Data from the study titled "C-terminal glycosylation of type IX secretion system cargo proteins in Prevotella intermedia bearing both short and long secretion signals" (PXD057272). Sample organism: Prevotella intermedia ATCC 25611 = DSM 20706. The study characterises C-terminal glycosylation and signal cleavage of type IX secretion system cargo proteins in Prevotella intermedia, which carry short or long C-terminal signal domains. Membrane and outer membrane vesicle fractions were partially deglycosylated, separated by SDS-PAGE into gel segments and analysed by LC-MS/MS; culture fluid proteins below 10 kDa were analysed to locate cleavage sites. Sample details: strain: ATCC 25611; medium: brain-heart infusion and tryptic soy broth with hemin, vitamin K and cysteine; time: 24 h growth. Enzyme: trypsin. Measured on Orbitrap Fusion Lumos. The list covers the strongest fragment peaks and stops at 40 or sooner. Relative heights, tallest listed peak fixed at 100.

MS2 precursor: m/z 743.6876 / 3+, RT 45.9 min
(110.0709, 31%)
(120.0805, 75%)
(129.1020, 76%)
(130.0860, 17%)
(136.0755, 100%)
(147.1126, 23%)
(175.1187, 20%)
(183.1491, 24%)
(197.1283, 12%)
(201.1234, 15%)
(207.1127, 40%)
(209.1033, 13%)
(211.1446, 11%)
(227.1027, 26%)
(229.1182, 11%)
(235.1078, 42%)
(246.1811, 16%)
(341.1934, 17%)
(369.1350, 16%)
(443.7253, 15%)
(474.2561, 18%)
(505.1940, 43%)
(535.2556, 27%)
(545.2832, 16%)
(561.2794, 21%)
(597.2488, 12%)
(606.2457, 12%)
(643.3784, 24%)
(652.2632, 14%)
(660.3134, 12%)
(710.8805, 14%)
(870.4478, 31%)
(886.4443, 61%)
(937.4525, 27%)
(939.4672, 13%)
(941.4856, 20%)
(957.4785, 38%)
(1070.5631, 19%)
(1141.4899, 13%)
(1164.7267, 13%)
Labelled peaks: Y immonium at 136.0755, y1-H2O at 129.1020, F immonium at 120.0805, y8 at 886.4443, int PEYD at 505.1940, b2 at 235.1078, a2 at 207.1127, y9 at 957.4785, H immonium at 110.0709, int PE at 227.1027, y1 at 147.1126, y10 at 1070.5631, y3 at 341.1934, y1-NH3 at 130.0860, y5 at 545.2832, int ID-CO at 201.1234, y8++ at 443.7253, int PEYDF at 652.2632, y9-H2O at 939.4672, b10-H2O at 1141.4899, y6 at 660.3134, int ID at 229.1182
Possible sequences:
1) YAATTPEYDFIAP(ox)IDGFGHK: tentative, 40%
Neutral mass: 2228.041 Da